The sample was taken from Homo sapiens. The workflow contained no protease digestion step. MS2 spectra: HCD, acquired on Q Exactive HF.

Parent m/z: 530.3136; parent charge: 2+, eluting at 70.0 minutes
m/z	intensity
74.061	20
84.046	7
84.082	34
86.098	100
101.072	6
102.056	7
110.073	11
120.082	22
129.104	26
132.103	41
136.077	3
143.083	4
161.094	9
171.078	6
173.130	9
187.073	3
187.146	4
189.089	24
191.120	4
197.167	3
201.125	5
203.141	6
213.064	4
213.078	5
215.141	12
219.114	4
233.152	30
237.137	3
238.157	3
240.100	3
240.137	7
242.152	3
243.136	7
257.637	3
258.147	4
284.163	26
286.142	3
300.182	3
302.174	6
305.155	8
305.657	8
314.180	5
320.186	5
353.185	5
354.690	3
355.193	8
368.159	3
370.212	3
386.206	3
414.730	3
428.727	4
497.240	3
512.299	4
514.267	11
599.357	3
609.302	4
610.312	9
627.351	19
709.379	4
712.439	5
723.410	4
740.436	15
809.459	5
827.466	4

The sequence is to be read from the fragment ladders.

At charge 2+, a precursor m/z of 530.3136 gives a neutral mass of 1058.613 Da.

From a start of water plus a proton (19.018), the y ions read from the C-terminal end:
y1 132.103: +113.085 = L/I
y2 233.152: +101.049 = T
y3 320.186: +87.034 = S
Subtracting the last y ion from MH+: 739.43 = residues not identified by this step

The b ions, taken from the N-terminus, build up from a proton (1.007):
b2 258.147: +257.140 = a gap that fits E + K, or R + T (order open)
b3 386.206: +128.059 = Q
b4 514.267: +128.061 = Q
b5 627.351: +113.084 = L/I
b6 740.436: +113.085 = L/I
b7 827.466: +87.030 = S
Difference between MH+ less water and the last b ion: 214.14 = a gap that fits L/I + T (order open)

Together the steps give [257.140 Da]QQLLSTL, with each open stretch written as its mass. L stands for leucine or isoleucine, which have the same mass.

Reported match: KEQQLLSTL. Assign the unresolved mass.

The gap of 257.140 is KE, calculated 257.138.
The whole peptide comes to 1058.597 Da, against 1058.613 measured.

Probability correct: 99%
Labelled peaks: imm T = 74.061; imm E-H2O = 84.046; imm K-NH3 = 84.082; imm L/I = 86.098; imm Q = 101.072; imm E = 102.056; y1 = 132.103; internal ST-CO = 161.094; internal ST-H2O = 171.078; internal LS-CO = 173.130; internal ST = 189.089; internal LS = 201.125; y2-H2O = 215.141; y2 = 233.152; b2-H2O = 240.137; internal QL = 242.152; b4^2+ = 257.637; b2 = 258.147; y3-H2O = 302.174; b5^2+ = 314.180; y3 = 320.186; internal QQL = 370.212; b3 = 386.206; b4-NH3 = 497.240; b4 = 514.267; a5 = 599.357; b5 = 627.351; a6 = 712.439; b6-NH3 = 723.410; b6 = 740.436; b7-H2O = 809.459; b7 = 827.466